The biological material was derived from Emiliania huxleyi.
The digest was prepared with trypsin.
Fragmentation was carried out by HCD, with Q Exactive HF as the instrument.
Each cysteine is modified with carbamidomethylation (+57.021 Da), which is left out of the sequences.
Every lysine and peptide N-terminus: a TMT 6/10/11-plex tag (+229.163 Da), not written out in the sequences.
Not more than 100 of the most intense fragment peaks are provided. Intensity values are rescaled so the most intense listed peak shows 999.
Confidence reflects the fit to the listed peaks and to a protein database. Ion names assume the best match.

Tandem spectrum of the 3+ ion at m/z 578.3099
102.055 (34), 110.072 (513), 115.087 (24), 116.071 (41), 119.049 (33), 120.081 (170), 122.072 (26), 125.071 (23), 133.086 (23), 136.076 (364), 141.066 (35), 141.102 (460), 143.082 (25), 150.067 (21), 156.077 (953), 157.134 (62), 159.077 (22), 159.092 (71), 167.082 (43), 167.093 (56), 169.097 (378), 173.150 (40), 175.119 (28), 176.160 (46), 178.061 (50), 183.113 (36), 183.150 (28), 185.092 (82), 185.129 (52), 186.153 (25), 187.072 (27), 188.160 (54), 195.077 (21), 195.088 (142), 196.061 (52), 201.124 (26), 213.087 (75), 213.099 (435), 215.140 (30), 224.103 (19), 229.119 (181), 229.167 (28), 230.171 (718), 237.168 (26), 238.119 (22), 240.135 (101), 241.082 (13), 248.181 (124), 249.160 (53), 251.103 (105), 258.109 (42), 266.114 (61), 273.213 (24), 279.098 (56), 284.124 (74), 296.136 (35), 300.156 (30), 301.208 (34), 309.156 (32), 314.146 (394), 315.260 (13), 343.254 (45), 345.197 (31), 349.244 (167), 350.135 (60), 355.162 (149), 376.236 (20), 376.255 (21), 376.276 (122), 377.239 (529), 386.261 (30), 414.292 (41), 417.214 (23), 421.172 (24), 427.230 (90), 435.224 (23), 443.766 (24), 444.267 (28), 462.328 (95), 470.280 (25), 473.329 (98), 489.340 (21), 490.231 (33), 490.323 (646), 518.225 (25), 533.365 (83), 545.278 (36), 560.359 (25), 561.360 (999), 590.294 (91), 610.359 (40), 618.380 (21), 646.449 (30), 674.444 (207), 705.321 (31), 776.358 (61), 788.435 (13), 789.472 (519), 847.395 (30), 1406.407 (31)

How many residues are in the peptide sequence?
14 residues.

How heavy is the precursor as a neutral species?
1731.908 Da, the result of (m/z minus 1.00728) times 3.

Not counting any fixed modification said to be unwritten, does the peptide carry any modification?
None to report.

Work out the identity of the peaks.
156.077 -> y1 | 213.099 -> y2 | 314.146 -> y3 | 427.230 -> y4 | 590.294 -> y5 | 705.321 -> y6 | 776.358 -> y7 | 847.395 -> y8 | 377.239 -> b1 | 490.323 -> b2 | 561.360 -> b3 | 674.444 -> b4 | 789.472 -> b5 | 195.088 -> y2-H2O | 296.136 -> y3-H2O | 349.244 -> a1 | 462.328 -> a2 | 533.365 -> a3 | 646.449 -> a4 | 115.087 -> AA-CO internal | 141.066 -> TG-H2O internal | 141.102 -> PA-CO internal | 143.082 -> AA internal | 157.134 -> LA-CO internal | 159.077 -> TG internal | 169.097 -> PA internal | 185.092 -> DP-CO internal | 185.129 -> LA internal | 187.072 -> AD internal | 201.124 -> LD-CO internal | 213.087 -> DP internal | 215.140 -> IT internal | 229.119 -> LD internal | 240.135 -> PAA internal | 251.103 -> DY-CO internal | 258.109 -> AAD internal | 279.098 -> DY internal | 284.124 -> DPA internal | 300.156 -> ALD internal | 350.135 -> ADY internal | 355.162 -> DPAA internal | 421.172 -> AADY internal | 435.224 -> YITG internal | 518.225 -> PAADY internal | 110.072 -> Imm-H | 120.081 -> Imm-F | 136.076 -> Imm-Y | 230.171 -> tag ion

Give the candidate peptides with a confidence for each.
FLALDPAADYITGH
Conf.: 0.99
Other candidates: none

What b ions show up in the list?
b1, b2, b3, b4 and b5.

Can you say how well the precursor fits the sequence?
The expected m/z is 578.3084, making the error +2.5 ppm.

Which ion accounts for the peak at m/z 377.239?
Assignment for m/z 377.239: b1, i.e. the first residue (F), charge 1+.